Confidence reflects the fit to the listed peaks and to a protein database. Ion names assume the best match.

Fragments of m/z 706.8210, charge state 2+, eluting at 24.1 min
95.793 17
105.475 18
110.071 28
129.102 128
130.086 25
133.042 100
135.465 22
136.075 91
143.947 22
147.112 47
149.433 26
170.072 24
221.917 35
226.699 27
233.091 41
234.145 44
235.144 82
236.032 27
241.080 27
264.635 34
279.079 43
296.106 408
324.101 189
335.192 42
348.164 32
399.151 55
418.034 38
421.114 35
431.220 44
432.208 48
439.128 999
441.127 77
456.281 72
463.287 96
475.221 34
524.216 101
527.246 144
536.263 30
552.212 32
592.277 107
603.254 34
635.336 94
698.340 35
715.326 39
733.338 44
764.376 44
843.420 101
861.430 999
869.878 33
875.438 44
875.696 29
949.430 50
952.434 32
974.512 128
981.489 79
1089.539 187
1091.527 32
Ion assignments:
129.102,y1-H2O+
130.086,y1-NH3+
133.042,a1+
136.075,Imm-Y
147.112,y1+
234.145,y2+
296.106,a2+
324.101,b2+
335.192,y3+
399.151,internal-PEGD
421.114,b3-H2O+
431.220,y8++
432.208,internal-DKTS
439.128,b3+
463.287,y4+
524.216,a4+
527.246,internal-PEGDK
536.263,y10-H2O++
552.212,b4+
635.336,y6+
764.376,y7+
843.420,y8-H2O+
861.430,y8+
974.512,y9+
1089.539,y10+
Match: C[+57.0215]YDIPEGDKTSK (prob. 0.99)
PTMs: carbamidomethylation on C1
Elemental formula: C59H93N15O23S
Calculated monoisotopic mass: 1411.6289 Da
Backbone bonds with an ion: 9 of 11

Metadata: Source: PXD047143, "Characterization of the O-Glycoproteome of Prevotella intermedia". The analysed material came from Prevotella intermedia ATCC 25611 = DSM 20706. Sample conditions: strain: ATCC 25611. Enzymatic digestion was performed using trypsin. Mass spectrometer used: Orbitrap Fusion Lumos.